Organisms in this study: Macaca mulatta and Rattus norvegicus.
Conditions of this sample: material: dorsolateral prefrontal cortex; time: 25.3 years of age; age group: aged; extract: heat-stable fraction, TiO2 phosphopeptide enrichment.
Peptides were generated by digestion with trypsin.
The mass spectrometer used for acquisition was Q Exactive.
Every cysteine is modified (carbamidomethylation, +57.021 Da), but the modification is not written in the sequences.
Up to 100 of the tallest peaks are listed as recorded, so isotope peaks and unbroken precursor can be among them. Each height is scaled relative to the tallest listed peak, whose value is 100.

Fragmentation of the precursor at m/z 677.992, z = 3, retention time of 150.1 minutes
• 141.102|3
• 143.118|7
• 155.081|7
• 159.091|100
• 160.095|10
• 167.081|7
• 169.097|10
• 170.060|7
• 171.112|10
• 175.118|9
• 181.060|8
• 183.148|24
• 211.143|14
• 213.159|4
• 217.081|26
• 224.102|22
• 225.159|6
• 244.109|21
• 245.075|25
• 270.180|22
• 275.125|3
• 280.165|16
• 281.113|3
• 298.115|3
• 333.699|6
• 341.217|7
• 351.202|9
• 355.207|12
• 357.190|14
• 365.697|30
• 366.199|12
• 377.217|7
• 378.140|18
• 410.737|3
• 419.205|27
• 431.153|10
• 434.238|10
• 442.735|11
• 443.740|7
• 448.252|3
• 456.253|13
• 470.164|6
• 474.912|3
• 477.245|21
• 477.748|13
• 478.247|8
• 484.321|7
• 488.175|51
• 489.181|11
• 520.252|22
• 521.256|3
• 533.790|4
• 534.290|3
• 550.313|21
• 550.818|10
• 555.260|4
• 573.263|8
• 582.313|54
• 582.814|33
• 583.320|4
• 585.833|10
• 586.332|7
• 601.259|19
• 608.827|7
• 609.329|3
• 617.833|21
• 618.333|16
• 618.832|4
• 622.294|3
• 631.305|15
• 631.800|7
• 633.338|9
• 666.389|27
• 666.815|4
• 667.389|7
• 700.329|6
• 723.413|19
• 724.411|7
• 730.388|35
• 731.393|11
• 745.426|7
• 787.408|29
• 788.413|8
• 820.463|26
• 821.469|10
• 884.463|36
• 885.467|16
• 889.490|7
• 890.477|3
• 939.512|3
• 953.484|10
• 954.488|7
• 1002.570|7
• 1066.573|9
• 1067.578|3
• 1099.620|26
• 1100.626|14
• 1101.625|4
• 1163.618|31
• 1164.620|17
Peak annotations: 175.118: y1, 419.205: y3, 520.252: y4, 633.338: y5, 730.388: y6, 365.697: y6²⁺, 787.408: y7, 884.463: y8, 442.735: y8²⁺, 631.305: y11²⁺, 666.815: y12²⁺, 245.075: b2, 431.153: b3, 488.175: b4, 601.259: b5, 700.329: b6, 355.207: y3-CH4SO, 456.253: y4-CH4SO, 666.389: y6-CH4SO, 333.699: y6-CH4SO²⁺, 723.413: y7-CH4SO, 820.463: y8-CH4SO, 410.737: y8-CH4SO²⁺, 953.484: y9-H3PO4, 477.245: y9-H3PO4²⁺, 1066.573: y10-H3PO4, 533.790: y10-H3PO4²⁺, 1163.618: y11-H3PO4, 582.313: y11-H3PO4²⁺, 622.294: y11-H2O²⁺, 617.833: y12-H3PO4²⁺, 470.164: b4-H2O, 217.081: a2, 573.263: a5, 141.102: internal-AP-CO, 143.118: internal-GL-CO, 155.081: internal-PG, 169.097: internal-AP, 171.112: internal-GL, 183.148: internal-PI-CO, 211.143: internal-PI, 213.159: internal-LV, 244.109: internal-WG, 270.180: internal-GLV, 341.217: internal-GLVA, 357.190: internal-WGL, 378.140: internal-PIS[Phospho], 159.091: W immonium, 160.095: W immonium isotope, 366.199: y6²⁺ isotope, 477.748: y9-H3PO4²⁺ isotope, 478.247: y9-H3PO4²⁺ 2nd isotope, 489.181: b4 isotope, 521.256: y4 isotope, 534.290: y10-H3PO4²⁺ isotope, 582.814: y11-H3PO4²⁺ isotope, 583.320: y11-H3PO4²⁺ 2nd isotope, 618.333: y12-H3PO4²⁺ isotope, 618.832: y12-H3PO4²⁺ 2nd isotope, 631.800: y11²⁺ isotope, 667.389: y6-CH4SO isotope, 724.411: y7-CH4SO isotope, 731.393: y6 isotope, 788.413: y7 isotope, 821.469: y8-CH4SO isotope, 885.467: y8 isotope, 954.488: y9-H3PO4 isotope, 1067.578: y10-H3PO4 isotope, 1164.620: y11-H3PO4 isotope
Peptide: DEWGLVAPIS[Phospho]PGPLTPM[Oxidation]R
Posterior probability: 99%
Modified residues: phosphorylation on S10 and oxidation on M17 | Chemical formula: C88H139N22O29PS | Theoretical neutral mass: 2030.9537 Da | Bonds covered: 13 of 17 | Observed mass: 2030.954 Da | Order not shown by the fragments: D1-E2, P8-S10, P16-M17